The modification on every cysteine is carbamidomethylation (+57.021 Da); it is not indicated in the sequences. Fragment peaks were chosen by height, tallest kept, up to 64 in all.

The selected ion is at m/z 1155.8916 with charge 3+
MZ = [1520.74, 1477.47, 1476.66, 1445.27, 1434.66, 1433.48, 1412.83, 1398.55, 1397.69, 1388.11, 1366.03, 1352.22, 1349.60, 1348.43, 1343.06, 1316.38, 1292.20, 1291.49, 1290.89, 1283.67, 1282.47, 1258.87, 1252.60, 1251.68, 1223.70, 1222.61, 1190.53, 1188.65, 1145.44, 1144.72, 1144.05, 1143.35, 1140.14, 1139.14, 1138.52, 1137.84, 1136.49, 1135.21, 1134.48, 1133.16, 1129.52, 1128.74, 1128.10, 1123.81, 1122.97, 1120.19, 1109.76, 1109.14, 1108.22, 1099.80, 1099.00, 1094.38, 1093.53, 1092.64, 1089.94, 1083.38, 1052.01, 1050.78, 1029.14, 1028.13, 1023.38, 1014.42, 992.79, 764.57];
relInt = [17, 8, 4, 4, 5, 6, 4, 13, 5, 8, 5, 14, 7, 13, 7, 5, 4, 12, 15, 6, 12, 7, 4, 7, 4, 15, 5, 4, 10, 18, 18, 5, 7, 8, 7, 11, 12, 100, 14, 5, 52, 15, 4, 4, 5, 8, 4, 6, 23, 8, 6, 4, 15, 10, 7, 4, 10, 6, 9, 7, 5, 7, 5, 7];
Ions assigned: 764.57 -> y8, 1138.52 -> y11 +M[Oxidation]NI, 1251.68 -> y12 +L, 1028.13 -> y18++, 1092.64 -> y19++ +E, 1290.89 -> y23++, 1348.43 -> y24++ +D, 1397.69 -> y25++ +V, 1023.38 -> b10, 1282.47 -> b13 +GSD, 1108.22 -> b20++, 1252.60 -> y12 isotope, 1283.67 -> b13 isotope
ID: EALLSSAVDHGSDEARFWQDLM[Oxidation]NIAGTTLSSK - high
Calculated monoisotopic mass: 3464.6518 Da
Error: +0.3 ppm
Backbone bonds with an ion: 9 of 31
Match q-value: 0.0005
From protein: T-complex protein 1 subunit beta (Cct2, P80314)
Observed mass: 3464.653 Da

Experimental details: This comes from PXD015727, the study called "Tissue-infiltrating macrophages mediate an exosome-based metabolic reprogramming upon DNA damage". The sample was sourced from Mus musculus. Digest: trypsin. The measurements were made on LTQ Orbitrap. MS2 resolution: low (0.5 m/z tolerance).